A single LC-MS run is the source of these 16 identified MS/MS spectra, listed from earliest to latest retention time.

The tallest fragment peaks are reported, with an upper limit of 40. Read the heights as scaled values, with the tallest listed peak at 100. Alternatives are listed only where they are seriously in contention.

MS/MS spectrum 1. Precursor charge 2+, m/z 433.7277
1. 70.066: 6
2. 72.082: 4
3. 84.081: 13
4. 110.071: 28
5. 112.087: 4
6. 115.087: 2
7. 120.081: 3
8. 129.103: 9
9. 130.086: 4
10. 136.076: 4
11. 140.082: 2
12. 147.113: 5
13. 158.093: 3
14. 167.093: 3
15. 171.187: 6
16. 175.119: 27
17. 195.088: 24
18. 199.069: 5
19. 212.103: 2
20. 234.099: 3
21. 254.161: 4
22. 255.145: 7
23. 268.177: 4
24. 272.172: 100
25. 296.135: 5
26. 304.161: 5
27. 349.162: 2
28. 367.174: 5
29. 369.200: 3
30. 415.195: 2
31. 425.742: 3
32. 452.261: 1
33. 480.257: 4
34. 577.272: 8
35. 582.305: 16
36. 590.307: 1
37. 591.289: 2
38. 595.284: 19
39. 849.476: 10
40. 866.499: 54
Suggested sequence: HGTAIDPR
How sure: 0.99
Other contenders: none in contention
Annotation: immonium P at 70.066, immonium H at 110.071, immonium R-NH3 at 112.087, y1-NH3 at 158.093, a2 at 167.093, y1 at 175.119, b2 at 195.088, y2-H2O at 254.161, y2-NH3 at 255.145, y2 at 272.172, b3 at 296.135, b4-H2O at 349.162, b4 at 367.174, a5 at 452.261, b5 at 480.257, b6-H2O at 577.272, b6 at 595.284

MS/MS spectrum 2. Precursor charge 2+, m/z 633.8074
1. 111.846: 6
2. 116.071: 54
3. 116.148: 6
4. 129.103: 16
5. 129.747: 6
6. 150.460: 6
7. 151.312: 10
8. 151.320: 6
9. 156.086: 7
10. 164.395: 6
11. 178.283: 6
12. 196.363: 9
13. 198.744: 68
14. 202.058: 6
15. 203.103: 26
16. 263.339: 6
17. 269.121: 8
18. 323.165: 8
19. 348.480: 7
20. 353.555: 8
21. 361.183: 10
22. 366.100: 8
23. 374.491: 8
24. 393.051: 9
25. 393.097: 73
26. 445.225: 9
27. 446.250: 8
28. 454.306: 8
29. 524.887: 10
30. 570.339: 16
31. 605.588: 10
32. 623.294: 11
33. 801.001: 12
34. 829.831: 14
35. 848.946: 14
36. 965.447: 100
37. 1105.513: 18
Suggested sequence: KNNEHVQDVSP
How sure: 0.90
Other contenders: none in contention
Annotation: y1 at 116.071, y2 at 203.103, b5 at 623.294, b8 at 965.447

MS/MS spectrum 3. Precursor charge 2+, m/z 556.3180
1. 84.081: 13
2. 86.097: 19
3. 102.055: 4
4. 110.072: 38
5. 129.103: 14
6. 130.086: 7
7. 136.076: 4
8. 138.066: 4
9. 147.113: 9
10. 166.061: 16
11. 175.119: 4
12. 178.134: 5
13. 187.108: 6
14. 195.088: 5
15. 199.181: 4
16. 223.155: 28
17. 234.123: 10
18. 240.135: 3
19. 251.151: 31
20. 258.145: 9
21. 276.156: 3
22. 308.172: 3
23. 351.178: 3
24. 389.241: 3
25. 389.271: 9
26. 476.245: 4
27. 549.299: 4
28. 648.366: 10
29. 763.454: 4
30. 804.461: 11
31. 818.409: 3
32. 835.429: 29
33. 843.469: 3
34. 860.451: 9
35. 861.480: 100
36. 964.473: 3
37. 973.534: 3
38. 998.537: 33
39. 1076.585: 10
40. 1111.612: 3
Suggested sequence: IHGGVVLSSSR
How sure: 0.99
Other contenders: none in contention
Annotation: immonium L/I at 86.097, immonium H at 110.072, y1 at 175.119, int. HG at 195.088, a2 at 223.155, b2 at 251.151, b3 at 308.172, int. HGGV at 351.178, y5 at 549.299, y6 at 648.366, b8 at 763.454, y8 at 804.461, y9-H2O at 843.469, y9 at 861.480, y10 at 998.537

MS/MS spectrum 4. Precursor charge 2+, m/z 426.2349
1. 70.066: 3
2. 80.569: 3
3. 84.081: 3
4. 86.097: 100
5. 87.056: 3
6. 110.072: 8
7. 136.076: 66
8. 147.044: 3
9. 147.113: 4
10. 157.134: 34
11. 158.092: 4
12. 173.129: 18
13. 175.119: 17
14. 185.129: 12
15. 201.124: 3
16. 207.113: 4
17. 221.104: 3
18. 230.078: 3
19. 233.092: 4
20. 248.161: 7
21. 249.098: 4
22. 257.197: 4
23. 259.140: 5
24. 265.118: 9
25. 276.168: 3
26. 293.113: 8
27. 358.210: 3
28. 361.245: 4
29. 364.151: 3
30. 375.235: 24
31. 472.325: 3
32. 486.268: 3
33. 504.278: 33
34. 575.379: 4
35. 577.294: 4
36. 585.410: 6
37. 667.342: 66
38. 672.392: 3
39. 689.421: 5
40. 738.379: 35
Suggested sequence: LAYEVTR
How sure: 0.99
Other contenders: none in contention
Annotation: immonium L/I at 86.097, immonium Y at 136.076, a2 at 157.134, y1-NH3 at 158.092, int. VT-CO at 173.129, y1 at 175.119, b2 at 185.129, int. VT at 201.124, y2-NH3 at 259.140, int. YE-CO at 265.118, y2 at 276.168, int. YE at 293.113, y3-NH3 at 358.210, int. AYE at 364.151, y3 at 375.235, y4-H2O at 486.268, y4 at 504.278, y5 at 667.342, y6 at 738.379

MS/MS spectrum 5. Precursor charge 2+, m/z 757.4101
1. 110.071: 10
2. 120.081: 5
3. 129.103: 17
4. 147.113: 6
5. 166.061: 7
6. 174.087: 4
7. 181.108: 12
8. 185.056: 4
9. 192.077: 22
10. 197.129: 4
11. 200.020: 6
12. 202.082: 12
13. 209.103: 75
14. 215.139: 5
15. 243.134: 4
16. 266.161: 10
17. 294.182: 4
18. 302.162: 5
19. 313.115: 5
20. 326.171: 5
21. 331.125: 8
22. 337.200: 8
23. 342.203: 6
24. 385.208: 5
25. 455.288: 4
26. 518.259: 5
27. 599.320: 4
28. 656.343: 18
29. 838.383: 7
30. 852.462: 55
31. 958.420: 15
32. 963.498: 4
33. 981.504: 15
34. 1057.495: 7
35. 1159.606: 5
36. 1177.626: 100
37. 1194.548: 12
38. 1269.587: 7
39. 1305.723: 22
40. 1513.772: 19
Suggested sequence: AHKPVEPVGTGFFK
How sure: 0.99
Other contenders: none in contention
Annotation: immonium H at 110.071, immonium F at 120.081, y1-H2O at 129.103, y1 at 147.113, a2 at 181.108, int. PV at 197.129, b2 at 209.103, int. HK at 266.161, y2 at 294.182, int. PVE at 326.171, b3 at 337.200, y5 at 599.320, y6 at 656.343, y8 at 852.462, y9-H2O at 963.498, y9 at 981.504, y11-H2O at 1159.606, y11 at 1177.626, y12 at 1305.723

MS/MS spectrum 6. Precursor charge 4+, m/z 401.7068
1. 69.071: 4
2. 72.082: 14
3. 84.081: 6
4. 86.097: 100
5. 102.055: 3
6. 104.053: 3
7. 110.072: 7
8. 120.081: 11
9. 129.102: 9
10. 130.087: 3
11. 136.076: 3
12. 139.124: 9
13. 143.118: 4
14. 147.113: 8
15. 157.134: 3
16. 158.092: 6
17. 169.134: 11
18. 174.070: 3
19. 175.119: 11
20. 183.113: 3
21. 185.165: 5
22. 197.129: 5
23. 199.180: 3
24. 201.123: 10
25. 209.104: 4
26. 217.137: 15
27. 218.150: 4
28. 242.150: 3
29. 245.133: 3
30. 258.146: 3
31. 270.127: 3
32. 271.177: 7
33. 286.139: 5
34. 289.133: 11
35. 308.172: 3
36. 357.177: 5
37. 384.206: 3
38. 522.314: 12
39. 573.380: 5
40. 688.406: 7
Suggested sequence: AHVC[Carbamidomethyl]LDLSGEPLHR
How sure: 0.90
Other contenders: none in contention
Annotation: immonium V at 72.082, immonium L/I at 86.097, immonium E at 102.055, immonium H at 110.072, y1-NH3 at 158.092, y1 at 175.119, int. LS-H2O at 183.113, int. LS at 201.123, b2 at 209.104, int. LSG at 258.146, b3 at 308.172, y4 at 522.314

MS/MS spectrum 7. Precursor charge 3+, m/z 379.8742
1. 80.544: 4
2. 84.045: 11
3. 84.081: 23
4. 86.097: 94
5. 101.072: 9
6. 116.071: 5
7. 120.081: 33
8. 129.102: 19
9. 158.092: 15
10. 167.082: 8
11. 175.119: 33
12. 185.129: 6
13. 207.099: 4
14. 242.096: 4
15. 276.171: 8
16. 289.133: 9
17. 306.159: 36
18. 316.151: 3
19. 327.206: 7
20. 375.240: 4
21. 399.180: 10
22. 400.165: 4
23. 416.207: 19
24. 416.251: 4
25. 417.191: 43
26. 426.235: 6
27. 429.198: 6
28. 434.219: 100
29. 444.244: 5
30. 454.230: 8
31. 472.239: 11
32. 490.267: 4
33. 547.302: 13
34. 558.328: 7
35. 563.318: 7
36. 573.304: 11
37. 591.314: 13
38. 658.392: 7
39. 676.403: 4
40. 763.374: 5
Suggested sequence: FKVDTLQMR
How sure: 0.98
Other contenders: none in contention
Annotation: immonium Q-NH3 at 84.045, immonium K-NH3 at 84.081, immonium L/I at 86.097, immonium Q at 101.072, immonium F at 120.081, y1-NH3 at 158.092, y1 at 175.119, b2 at 276.171, y2-NH3 at 289.133, y2 at 306.159, int. VDT at 316.151, b3 at 375.240, y3-H2O at 416.207, y3-NH3 at 417.191, y3 at 434.219, int. KVDT at 444.244, b4 at 490.267, y4 at 547.302, a5 at 563.318, b5-H2O at 573.304, b5 at 591.314, y6 at 763.374

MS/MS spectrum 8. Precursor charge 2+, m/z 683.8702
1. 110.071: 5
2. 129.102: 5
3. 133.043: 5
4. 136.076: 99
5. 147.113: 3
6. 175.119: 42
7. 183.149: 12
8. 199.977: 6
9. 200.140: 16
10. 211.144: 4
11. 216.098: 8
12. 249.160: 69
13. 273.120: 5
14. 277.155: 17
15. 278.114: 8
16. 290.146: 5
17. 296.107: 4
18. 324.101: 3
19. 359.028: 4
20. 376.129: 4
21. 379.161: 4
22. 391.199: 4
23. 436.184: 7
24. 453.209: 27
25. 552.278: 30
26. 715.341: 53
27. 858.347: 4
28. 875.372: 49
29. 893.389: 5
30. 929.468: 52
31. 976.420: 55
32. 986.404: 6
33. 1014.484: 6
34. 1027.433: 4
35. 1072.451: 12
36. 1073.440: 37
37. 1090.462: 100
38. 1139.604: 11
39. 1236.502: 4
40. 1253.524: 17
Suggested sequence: NIPLPNNQSELK
How sure: 0.90
Other contenders: none in contention
Annotation: y1-H2O at 129.102, y1 at 147.113, a2 at 200.140, y8 at 929.468, y10 at 1139.604
Likely interfering peptide: LYNTC[Carbamidomethyl]YVYDR [z=2] - y1 at 175.119, b2 at 277.155, y2 at 290.146, b3 at 391.199, y3 at 453.209, y4 at 552.278, y5 at 715.341, y6 at 875.372, y7 at 976.420, y8 at 1090.462, y9 at 1253.524

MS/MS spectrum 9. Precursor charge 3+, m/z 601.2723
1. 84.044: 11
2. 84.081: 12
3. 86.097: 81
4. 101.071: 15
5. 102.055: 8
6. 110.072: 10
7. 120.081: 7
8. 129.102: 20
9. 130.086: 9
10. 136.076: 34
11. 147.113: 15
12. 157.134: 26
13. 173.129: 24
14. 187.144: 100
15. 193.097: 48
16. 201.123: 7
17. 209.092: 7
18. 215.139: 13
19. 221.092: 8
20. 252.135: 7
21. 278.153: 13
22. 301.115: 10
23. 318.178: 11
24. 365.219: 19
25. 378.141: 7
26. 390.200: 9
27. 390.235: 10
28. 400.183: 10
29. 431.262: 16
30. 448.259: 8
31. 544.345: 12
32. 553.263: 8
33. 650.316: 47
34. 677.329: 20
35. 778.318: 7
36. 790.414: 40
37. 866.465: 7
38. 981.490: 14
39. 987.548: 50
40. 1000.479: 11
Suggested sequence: EDIQEHWVDPYNEK
How sure: 0.90
Other contenders: none in contention
Annotation: immonium E-H2O at 84.044, immonium K-NH3 at 84.081, immonium L/I at 86.097, immonium Q at 101.071, a1 at 102.055, immonium H at 110.072, y1-H2O at 129.102, y1-NH3 at 130.086, immonium Y at 136.076, y1 at 147.113, y3 at 390.200, y4 at 553.263, y5 at 650.316
Likely interfering peptide: TIGSGEILLGNK [z=2] - b2 at 215.139, y3 at 318.178, y4 at 431.262, y5 at 544.345, y10 at 987.548

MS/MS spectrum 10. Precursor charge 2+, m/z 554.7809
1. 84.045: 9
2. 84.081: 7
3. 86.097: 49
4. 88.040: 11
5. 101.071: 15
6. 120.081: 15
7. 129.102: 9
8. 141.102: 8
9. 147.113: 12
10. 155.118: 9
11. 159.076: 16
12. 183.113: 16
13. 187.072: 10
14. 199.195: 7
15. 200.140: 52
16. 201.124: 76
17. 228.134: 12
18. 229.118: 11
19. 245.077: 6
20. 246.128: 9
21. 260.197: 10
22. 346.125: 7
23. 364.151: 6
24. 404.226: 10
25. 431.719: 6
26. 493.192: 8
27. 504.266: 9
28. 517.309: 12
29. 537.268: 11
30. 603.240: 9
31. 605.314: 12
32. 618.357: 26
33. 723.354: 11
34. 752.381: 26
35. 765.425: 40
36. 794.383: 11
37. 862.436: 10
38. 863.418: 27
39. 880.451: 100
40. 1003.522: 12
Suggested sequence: DIQFTDEIK
How sure: 0.99
Other contenders: none in contention
Annotation: immonium E-H2O at 84.045, immonium K-NH3 at 84.081, immonium L/I at 86.097, a1 at 88.040, immonium Q at 101.071, immonium F at 120.081, y1-H2O at 129.102, y1 at 147.113, a2 at 201.124, b2 at 229.118, int. DE at 245.077, y2 at 260.197, int. TDE at 346.125, int. FTD at 364.151, y7-H2O++ at 431.719, int. FTDE at 493.192, y4 at 504.266, y5 at 605.314, y6 at 752.381, y7-H2O at 862.436, y7-NH3 at 863.418
Likely interfering peptide: NIDFTIATGR [z=2] - b2 at 228.134, y4 at 404.226, y5 at 517.309, y6 at 618.357, y7 at 765.425, y8 at 880.451

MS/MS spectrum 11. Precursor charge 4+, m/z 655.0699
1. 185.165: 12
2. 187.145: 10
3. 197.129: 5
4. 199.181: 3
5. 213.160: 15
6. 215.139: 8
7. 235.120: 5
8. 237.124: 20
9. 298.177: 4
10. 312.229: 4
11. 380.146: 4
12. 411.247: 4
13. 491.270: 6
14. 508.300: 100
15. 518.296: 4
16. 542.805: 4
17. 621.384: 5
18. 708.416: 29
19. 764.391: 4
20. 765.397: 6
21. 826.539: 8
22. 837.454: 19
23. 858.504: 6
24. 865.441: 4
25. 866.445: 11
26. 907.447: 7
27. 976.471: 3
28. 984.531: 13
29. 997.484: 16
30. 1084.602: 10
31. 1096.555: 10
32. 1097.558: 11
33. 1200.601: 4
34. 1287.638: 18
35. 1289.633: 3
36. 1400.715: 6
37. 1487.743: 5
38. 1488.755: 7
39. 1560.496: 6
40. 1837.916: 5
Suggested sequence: ITTYDADGVGHSISSEFESIPHVR
How sure: 0.99
Other contenders: none in contention
Annotation: a2 at 187.145, b2-H2O at 197.129, b2 at 215.139, int. PH at 235.120, b3-H2O at 298.177, int. TYD at 380.146, y3 at 411.247, y4-NH3 at 491.270, y4 at 508.300, y5 at 621.384, y6 at 708.416, y7 at 837.454, y8 at 984.531, y9-NH3 at 1096.555, y9-NH3 iso1 at 1097.558, y10 at 1200.601, y11 at 1287.638, y12 at 1400.715, y13 at 1487.743, y13 iso1 at 1488.755, y17 at 1837.916

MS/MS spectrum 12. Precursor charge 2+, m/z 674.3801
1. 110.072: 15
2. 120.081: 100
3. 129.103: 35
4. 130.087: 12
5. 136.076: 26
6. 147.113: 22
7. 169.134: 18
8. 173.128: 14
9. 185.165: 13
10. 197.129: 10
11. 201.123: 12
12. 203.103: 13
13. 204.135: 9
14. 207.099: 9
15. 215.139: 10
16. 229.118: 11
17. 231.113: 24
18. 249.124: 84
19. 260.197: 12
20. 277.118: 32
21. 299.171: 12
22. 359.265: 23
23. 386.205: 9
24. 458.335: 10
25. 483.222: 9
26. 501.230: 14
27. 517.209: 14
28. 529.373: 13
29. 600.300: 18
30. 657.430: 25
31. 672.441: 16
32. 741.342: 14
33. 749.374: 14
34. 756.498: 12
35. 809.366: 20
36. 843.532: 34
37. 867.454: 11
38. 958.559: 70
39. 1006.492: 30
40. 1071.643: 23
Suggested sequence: EFIDSVQAVVLK
How sure: 0.99
Other contenders: none in contention
Annotation: immonium F at 120.081, y1-H2O at 129.103, y1-NH3 at 130.087, y1 at 147.113, int. ID-CO at 201.123, int. ID at 229.118, a2 at 249.124, y2 at 260.197, b2 at 277.118, int. VQA at 299.171, y3 at 359.265, int. SVQA at 386.205, y4 at 458.335, y5 at 529.373, y6 at 657.430, y7 at 756.498, y8 at 843.532, y9 at 958.559, y10 at 1071.643

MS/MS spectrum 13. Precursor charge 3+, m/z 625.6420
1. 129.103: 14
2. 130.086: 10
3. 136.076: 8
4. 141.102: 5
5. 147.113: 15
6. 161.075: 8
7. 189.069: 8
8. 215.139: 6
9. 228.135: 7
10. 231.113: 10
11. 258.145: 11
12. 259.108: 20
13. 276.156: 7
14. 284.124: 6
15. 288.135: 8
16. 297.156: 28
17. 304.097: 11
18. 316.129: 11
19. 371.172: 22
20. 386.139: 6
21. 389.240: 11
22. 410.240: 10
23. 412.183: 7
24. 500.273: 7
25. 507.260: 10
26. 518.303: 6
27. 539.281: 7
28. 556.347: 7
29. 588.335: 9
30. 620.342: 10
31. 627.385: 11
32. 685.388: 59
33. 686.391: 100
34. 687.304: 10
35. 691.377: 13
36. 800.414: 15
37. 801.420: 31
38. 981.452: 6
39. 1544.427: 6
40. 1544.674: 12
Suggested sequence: FTNLNNFDAFAINM[Oxidation]VK
How sure: 0.90
Other contenders: none in contention
Annotation: y1-H2O at 129.103, y1-NH3 at 130.086, y1 at 147.113, b2-H2O at 231.113, y4 at 507.260, y5-CH4SO at 556.347, y5 at 620.342, y6-CH4SO at 627.385, b6-NH3 at 687.304, y6 at 691.377

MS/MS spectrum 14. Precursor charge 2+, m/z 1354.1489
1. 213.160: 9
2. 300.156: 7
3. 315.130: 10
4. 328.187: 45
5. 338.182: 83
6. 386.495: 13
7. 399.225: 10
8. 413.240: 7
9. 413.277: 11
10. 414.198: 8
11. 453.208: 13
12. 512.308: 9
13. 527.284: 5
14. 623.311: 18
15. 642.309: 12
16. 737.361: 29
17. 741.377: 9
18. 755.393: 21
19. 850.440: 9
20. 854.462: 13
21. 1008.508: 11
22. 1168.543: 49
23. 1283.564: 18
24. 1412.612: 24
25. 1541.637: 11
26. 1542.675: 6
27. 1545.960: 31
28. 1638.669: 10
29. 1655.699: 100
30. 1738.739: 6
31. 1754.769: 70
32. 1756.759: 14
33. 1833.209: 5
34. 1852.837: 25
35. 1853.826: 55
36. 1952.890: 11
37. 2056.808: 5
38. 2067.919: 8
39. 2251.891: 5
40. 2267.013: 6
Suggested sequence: LVDIAQDVVVNEEDC[Carbamidomethyl]GTINGIDYR
How sure: 0.99
Other contenders: none in contention
Annotation: b2 at 213.160, int. DIA at 300.156, int. AQD at 315.130, b3 at 328.187, y2 at 338.182, int. VDIA at 399.225, int. DVVV at 413.240, int. AQDV at 414.198, y3 at 453.208, b5 at 512.308, y5 at 623.311, y6 at 737.361, b7 at 755.393, y7 at 850.440, b8 at 854.462, y9 at 1008.508, y10 at 1168.543, y11 at 1283.564, y12 at 1412.612, y13 at 1541.637, y14-NH3 at 1638.669, y14 at 1655.699, y15 at 1754.769, y16 at 1853.826, y17 at 1952.890, y18 at 2067.919, y20 at 2267.013

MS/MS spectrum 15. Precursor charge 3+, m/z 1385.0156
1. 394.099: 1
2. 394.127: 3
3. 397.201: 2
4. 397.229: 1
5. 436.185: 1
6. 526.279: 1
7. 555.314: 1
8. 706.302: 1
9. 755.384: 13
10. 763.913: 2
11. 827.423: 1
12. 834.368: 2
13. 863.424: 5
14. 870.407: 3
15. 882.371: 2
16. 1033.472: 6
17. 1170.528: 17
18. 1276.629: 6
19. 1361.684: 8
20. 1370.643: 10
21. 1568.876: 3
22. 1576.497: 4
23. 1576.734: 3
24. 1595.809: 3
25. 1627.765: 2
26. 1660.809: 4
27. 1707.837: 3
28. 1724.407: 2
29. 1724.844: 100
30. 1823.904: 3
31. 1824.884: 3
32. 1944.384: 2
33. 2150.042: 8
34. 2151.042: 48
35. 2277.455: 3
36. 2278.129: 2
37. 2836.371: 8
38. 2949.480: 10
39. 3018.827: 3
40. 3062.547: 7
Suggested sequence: GYIDQEGAEQIIDAVSNAKPTEVPGTVSIHYDQTGFFR
How sure: 0.90
Other contenders: none in contention
Annotation: y4 at 526.279, int. PGTVSI at 555.314, b6 at 706.302, y6 at 755.384, b8 at 834.368, y7 at 870.407, y8 at 1033.472, y9 at 1170.528, y11 at 1370.643, y29++ at 1595.809, y15 at 1724.844, y16 at 1823.904, y19 at 2151.042, y26 at 2836.371, y27 at 2949.480, y28 at 3062.547

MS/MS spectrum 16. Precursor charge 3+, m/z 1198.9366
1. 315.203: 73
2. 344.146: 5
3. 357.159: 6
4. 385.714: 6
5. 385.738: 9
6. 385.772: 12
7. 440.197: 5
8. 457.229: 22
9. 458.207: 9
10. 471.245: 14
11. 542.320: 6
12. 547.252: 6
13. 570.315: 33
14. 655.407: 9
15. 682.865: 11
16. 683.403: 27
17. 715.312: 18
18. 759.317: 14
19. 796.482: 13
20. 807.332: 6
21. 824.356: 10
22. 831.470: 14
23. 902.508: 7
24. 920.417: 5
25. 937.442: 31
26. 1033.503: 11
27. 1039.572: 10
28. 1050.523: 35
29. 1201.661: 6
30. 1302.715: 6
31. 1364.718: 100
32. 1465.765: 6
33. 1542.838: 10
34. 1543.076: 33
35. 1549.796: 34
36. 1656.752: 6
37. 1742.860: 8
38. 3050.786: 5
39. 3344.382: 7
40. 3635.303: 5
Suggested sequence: IVDEILLGEGMPQMTSMTVGQPGTYQYNLIPAK
How sure: 0.90
Other contenders: none in contention
Annotation: y3 at 315.203, int. VDE at 344.146, int. MPQ at 357.159, b4 at 457.229, int. PQMT at 458.207, int. DEIL at 471.245, a5 at 542.320, int. PGTYQ at 547.252, b5 at 570.315, y6 at 655.407, y12++ at 682.865, b6 at 683.403, b7 at 796.482, b10 at 1039.572, y12 at 1364.718, y14 at 1549.796
Likely interfering peptide: TYNFEYNYTADLAPADIIFR [z=2] - y7 at 831.470, y8 at 902.508, y11 at 1201.661, y13 at 1465.765

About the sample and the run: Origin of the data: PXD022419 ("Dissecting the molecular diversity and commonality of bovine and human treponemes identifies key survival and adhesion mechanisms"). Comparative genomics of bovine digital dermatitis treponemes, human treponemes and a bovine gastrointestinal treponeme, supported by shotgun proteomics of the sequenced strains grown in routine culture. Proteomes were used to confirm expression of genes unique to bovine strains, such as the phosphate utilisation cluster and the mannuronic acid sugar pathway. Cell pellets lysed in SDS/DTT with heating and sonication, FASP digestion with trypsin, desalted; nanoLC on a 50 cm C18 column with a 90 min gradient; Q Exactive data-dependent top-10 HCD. The sample: organism: Treponema phagedenis; material: cell pellet. Enzymatic digestion was performed using trypsin. The peptides were measured on Q Exactive.